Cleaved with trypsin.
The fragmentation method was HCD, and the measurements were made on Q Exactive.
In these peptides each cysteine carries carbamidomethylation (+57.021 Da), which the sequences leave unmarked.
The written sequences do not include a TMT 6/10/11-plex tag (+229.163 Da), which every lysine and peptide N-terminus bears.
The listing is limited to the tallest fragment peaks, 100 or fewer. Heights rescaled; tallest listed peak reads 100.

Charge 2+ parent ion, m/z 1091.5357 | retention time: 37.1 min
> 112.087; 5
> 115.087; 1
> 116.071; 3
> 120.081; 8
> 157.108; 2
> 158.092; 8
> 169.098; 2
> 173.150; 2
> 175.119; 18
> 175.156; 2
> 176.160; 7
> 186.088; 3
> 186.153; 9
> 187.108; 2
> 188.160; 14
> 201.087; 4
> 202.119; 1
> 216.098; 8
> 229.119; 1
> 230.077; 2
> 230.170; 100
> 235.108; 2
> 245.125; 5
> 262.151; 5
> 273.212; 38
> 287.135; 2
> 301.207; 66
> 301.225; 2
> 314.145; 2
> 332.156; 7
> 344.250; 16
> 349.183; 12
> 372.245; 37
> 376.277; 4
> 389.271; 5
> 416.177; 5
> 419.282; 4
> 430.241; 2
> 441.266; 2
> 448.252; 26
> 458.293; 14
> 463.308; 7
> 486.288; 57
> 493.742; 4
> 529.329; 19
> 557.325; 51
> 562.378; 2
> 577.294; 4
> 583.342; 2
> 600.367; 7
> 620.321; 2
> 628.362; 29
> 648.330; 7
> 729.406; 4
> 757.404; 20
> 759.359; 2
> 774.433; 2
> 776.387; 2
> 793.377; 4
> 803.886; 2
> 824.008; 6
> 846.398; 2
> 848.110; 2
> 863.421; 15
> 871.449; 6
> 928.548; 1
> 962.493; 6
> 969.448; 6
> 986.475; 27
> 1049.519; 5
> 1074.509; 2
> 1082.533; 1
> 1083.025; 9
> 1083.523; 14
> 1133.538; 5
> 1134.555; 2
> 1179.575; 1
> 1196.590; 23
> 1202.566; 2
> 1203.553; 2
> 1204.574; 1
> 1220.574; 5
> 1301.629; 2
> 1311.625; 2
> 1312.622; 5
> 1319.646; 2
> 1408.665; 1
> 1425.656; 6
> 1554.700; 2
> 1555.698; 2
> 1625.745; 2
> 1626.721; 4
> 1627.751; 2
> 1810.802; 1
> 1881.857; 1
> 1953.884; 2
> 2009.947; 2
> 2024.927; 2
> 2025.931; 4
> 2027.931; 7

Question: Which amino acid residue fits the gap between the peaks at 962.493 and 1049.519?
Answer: Here the gap is 87.026, a match for serine (S) with its residue mass of 87.032.

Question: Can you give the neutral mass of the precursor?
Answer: Using (m/z − 1.00728) × 2, the mass is 2181.057 Da.

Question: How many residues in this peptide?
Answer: Residues: 19.

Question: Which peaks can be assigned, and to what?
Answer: 175.12 y1 +R, 262.15 y2 +S, 349.18 y3 +S, 448.25 y4 +V, 577.29 y5 +E, 648.33 y6 +A, 776.39 y7 +Q, 863.42 y8 +S, 962.49 y9 +V, 1049.52 y10 +S, 1196.59 y11 +F, 1311.63 y12 +D, 1425.66 y13 +N, 1554.70 y14 +E, 1625.75 y15 +A, 1881.86 y18 +ANA, 301.21 b1 +A, 372.25 b2 +A, 486.29 b3 +N, 557.33 b4 +A, 628.36 b5 +A, 757.40 b6 +E, 871.45 b7 +N, 986.48 b8 +D, 1133.54 b9 +F, 1220.57 b10 +S, 1319.65 b11 +V, 157.11 y1-H2O, 158.09 y1-NH3, 245.13 y2-NH3, 332.16 y3-NH3, 430.24 y4-H2O, 759.36 y7-NH3, 846.40 y8-NH3, 1179.58 y11-NH3, 969.45 b8-NH3, 1202.57 b10-H2O, 1203.55 b10-NH3, 1301.63 b11-H2O, 273.21 a1, 344.25 a2, 458.29 a3, 529.33 a4, 600.37 a5, 729.41 a6, 1082.53 parent-H2O++, 1083.03 parent-NH3++, 169.10 int(SV-H2O), 186.09 int(AN), 187.11 int(SV), 201.09 int(AE), 216.10 int(SQ), 229.12 int(EV), 230.08 int(ND), 235.11 int(FS), 287.14 int(SQA), 416.18 int(SQAE), 112.09 immonium R-NH3, 120.08 immonium F, 230.17 intact tag, 1083.52 parent-NH3++ isotope, 1555.70 y14 isotope

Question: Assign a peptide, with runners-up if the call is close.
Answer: AANAAENDFSVSQAEVSSR
Confidence in the match: very high, 99%
Competing matches: -

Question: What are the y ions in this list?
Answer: y1, y2, y3, y4, y5, y6, y7, y8, y9, y10, y11, y12, y13, y14, y15 and y18.

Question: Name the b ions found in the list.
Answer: b1, b2, b3, b4, b5, b6, b7, b8, b9, b10 and b11.

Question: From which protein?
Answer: ATP-binding cassette sub-family F member 1 (Abcf1, Q6P542), residues 268 to 286.